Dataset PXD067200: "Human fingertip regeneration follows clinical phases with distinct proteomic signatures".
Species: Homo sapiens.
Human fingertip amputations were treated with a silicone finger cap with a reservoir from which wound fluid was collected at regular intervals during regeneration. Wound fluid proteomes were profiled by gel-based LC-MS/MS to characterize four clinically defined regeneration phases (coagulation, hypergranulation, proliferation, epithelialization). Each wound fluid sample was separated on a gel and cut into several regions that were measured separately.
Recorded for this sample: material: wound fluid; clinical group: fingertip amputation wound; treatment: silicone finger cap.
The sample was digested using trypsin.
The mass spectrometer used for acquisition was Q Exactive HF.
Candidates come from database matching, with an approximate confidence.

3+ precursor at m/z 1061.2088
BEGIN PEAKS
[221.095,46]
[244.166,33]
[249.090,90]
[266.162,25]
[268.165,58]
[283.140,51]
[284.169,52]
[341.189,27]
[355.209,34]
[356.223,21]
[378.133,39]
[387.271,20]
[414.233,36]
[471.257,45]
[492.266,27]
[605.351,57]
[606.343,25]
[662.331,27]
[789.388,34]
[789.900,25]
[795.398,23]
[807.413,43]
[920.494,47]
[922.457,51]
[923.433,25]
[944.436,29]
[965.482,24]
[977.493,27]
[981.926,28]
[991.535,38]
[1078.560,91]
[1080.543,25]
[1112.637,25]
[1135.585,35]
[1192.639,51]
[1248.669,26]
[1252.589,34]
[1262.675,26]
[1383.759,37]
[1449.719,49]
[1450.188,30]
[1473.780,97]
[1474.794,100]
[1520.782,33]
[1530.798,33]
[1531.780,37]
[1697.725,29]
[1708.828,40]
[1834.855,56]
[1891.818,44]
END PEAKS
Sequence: (+57.02)-KVADALTNAVAHVDDMPNALSALSDLHAHK, 35% or K(+57.02)VADALTNAVAHVDDMPNALSALSDLHAHK, 25% or KVADALTNAVAH(+57.02)VDDMPNALSALSDLHAHK, 5%
The peaks do not settle the modification site.
Observed mass: 3180.605 Da
Fragment assignments (top candidate): y2-H2O (266.162), b2-NH3 (268.165), internal PNA (283.140), y2 (284.169), y3 (355.209), b3 (356.223), b4 (471.257), y4 (492.266), y5 (605.351), b15^2 (789.388), y7 (807.413), y8 (920.494), y9 (991.535), y10 (1078.560), b12 (1248.669), y12 (1262.675), b28^2 (1449.719), y14 (1473.780), y14 isotope (1474.794), b16 (1708.828), y17 (1834.855)